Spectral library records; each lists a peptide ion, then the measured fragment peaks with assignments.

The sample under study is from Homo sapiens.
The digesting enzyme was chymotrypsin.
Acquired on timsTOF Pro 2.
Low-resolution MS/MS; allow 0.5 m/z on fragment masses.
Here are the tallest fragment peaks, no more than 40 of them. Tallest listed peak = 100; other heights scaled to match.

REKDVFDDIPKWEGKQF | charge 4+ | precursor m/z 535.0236
256.2(22)
300.7(34)
301.2(19)
374.2(52)
374.7(34)
445.8(20) <b7^2>
454.2(17)
462.3(15)
503.3(81) <b8^2>
503.8(73)
504.3(25)
510.3(26) <y8^2>
511.3(20)
529.3(100) <b4>
530.3(34) <b4 isotope>
530.5(17)
530.8(29) <parent-18^4>
531.3(25)
545.8(46)
546.3(27)
552.3(17)
559.8(31) <b9^2>
560.8(17)
598.3(16)
608.3(44) <y5>
628.4(46) <b5>
658.4(37) <b16^3>
658.7(22)
673.3(16)
681.8(38) <y11^2>
682.4(18)
682.9(22)
726.4(55)
755.4(34) <y12^2>
755.9(24)
794.4(53) <y6>
1005.5(37) <b8>
1006.5(31)
1019.5(26) <y8>
1118.5(30) <b9>
Chance of being right: 0.99

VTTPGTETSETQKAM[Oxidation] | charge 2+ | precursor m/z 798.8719
284.2(5) <b3-18>
557.3(4) <b6>
594.3(11) <y5>
595.3(4) <y5 isotope>
617.8(4)
622.3(4)
622.8(5)
639.3(7)
639.8(7)
648.3(100) <y12^2>
648.8(78)
649.3(30)
665.8(6)
667.8(7)
672.3(4)
681.4(4)
689.8(19) <y13-18^2>
690.3(12)
690.8(4)
698.8(50) <y13^2>
698.9(3)
699.3(16)
699.8(15)
716.4(15) <b14^2>
716.9(3)
749.3(3) <y14^2>
751.4(4)
768.4(5)
780.9(10)
780.9(5)
781.9(4)
787.4(4) <b8>
789.9(20) <parent-18^2>
790.4(16)
791.4(6)
811.4(5)
911.4(4) <y8>
912.4(3)
1041.4(3)
1295.5(4) <y12>
Chance of being right: 0.99